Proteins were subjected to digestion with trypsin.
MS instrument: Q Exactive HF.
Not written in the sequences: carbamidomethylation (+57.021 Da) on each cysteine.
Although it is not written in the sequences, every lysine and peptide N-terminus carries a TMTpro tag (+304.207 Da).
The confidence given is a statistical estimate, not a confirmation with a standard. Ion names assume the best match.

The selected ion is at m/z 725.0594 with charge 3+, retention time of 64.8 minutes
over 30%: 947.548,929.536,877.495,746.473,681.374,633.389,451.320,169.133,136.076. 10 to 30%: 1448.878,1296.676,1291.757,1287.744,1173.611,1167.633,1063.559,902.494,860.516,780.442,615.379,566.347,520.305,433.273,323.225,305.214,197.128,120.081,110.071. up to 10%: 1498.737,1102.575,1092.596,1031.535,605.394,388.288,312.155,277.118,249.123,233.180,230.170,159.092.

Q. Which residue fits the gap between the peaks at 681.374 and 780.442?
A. A gap of 99.068 fits valine (V), residue mass 99.068.

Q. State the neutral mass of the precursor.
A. 2172.156 Da. Working: subtract the proton mass 1.00728 from the m/z, then multiply by 3.

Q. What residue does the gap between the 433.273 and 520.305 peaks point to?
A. That is a gap of 87.032, so it matches serine (S) (residue mass 87.032).

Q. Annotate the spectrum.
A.
| m/z | ion |
|---|---|
| 451.320 | y1+ +K |
| 566.347 | y2+ +D |
| 681.374 | y3+ +D |
| 780.442 | y4+ +V |
| 877.495 | y5+ +P |
| 1063.559 | y7+ +GE |
| 433.273 | b1+ +Q |
| 520.305 | b2+ +S |
| 633.389 | b3+ +L |
| 746.473 | b4+ +L |
| 860.516 | b5+ +N |
| 947.548 | b6+ +S |
| 1167.633 | b8+ +YG |
| 1296.676 | b9+ +E |
| 615.379 | b3-H2O+ |
| 929.536 | b6-H2O+ |
| 1092.596 | b7-H2O+ |
| 605.394 | a3+ |
| 169.133 | internal PV-CO |
| 197.128 | internal PV |
| 312.155 | internal PVD |
| 136.076 | imm(Y) |
| 305.214 | cleaved tag |

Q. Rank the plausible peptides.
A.
1. QSLLNSYGEPVDDK (confidence 0.99)

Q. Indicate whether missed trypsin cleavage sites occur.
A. It has none.